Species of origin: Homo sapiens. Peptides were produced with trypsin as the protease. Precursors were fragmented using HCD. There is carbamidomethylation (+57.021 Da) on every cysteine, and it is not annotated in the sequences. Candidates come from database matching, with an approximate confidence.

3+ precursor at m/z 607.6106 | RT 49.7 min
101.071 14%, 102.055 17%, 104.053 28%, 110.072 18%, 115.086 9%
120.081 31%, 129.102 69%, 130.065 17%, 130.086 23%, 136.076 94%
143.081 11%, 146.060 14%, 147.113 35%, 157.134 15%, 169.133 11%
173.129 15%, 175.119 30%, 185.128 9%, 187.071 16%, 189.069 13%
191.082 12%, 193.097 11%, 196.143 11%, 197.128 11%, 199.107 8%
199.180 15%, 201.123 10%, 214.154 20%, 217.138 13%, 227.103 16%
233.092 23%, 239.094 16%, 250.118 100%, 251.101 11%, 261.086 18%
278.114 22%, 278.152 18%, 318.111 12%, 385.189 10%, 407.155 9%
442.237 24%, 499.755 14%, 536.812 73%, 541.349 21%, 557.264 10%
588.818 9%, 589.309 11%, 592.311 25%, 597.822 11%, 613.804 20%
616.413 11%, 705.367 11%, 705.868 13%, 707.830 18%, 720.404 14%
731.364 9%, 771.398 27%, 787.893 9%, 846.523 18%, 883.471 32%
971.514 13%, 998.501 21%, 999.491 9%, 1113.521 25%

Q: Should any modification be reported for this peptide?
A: Yes. The peptide carries the following: deamidation on N8.

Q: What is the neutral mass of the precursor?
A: Taking the proton mass 1.00728 off the m/z and then multiplying by 3 gives 1819.810 Da.

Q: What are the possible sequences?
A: NYEGMIDN[Deamidated]YKSQVMK, near certain, 99%

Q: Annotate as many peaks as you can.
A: Q immonium 101.07, E immonium 102.06, M immonium 104.05, y1-H2O 129.10, y1-NH3 130.09, Y immonium 136.08, y1 147.11, internal-EG 187.07, internal-GM 189.07, a2 250.12, b2-NH3 261.09, b2 278.11, y2 278.15, internal-EGM 318.11, b3 407.16, y7²⁺ 442.24, y8²⁺ 499.76, y9²⁺ 557.26, y5 592.31, y10²⁺ 613.80, y12²⁺ 707.83, y6 720.40, y7 883.47, y8 998.50, y9 1113.52

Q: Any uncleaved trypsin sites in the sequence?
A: Missed sites: 1, after K10.